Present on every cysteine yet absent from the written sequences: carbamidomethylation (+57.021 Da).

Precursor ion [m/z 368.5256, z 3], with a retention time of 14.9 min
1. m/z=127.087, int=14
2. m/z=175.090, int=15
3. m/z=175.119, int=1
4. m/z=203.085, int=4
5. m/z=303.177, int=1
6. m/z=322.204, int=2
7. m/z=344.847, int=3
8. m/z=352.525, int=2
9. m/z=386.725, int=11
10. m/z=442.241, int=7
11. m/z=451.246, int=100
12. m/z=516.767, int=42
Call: AMEERAIQR, 0.99
Calculated monoisotopic mass: 1102.5553 Da; Precursor mass error: -0.3 ppm; Explained intensity: 92%; Observed mass: 1102.555 Da
Fragment ions: 175.09 -> a2 | 175.12 -> y1 | 203.09 -> b2 | 303.18 -> y2 | 322.20 -> y5^2 | 344.85 -> y8^3 | 386.73 -> y6^2 | 442.24 -> y7-H2O^2 | 451.25 -> y7^2 | 516.77 -> y8^2

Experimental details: Conditions of this sample: run type: standard. Frag. method: HCD. The peptides are synthetic standards.